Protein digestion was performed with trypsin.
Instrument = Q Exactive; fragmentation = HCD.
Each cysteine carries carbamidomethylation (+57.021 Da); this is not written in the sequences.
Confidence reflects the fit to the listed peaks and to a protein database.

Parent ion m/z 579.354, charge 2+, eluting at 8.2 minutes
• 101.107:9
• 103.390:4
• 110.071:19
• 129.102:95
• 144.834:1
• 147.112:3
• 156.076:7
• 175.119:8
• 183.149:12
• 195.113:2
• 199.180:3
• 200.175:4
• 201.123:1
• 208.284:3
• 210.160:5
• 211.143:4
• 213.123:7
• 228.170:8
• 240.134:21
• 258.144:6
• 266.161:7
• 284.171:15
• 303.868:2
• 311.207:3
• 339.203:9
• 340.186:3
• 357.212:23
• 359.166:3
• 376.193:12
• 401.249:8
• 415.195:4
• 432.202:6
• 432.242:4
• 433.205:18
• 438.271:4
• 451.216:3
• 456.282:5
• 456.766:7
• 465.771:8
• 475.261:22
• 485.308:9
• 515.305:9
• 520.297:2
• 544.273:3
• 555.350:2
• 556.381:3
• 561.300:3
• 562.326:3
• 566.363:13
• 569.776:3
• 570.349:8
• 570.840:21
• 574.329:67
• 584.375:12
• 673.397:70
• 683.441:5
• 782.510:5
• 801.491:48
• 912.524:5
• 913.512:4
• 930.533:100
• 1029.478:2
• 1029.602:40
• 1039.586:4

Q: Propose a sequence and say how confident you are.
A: KVEKVVVSNR (99%)

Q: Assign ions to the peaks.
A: y8 = 930.533; y6 = 673.397; y5 = 574.329; y7 = 801.491; y9 = 1029.602; b3 = 357.212; y4 = 475.261; internal-EK-H2O = 240.134; precursor-NH3++ = 570.840; b5-H2O = 566.363; y3 = 376.193; b5 = 584.375; b3-H2O = 339.203; y9++ = 515.305; a1 = 101.107; b4 = 485.308; y1 = 175.119; precursor-H2O++ = 570.349; b2 = 228.170; y8++ = 465.771; y7++ = 401.249; y8-H2O++ = 456.766; internal-EK = 258.144; b6 = 683.441; internal-VEKV = 456.282; y8-H2O = 912.524; b7 = 782.510; b2-H2O = 210.160; y8-NH3 = 913.512; a2 = 200.175; b2-NH3 = 211.143; y3-NH3 = 359.166; b3-NH3 = 340.186; a5 = 556.381

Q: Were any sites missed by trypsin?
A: Yes, 2: after K1 and K4.

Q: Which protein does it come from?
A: Heat shock protein HSP 90-alpha (HSP90AA1, P07900), residues 582 to 591.

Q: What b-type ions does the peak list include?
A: b2, b3, b4, b5, b6 and b7.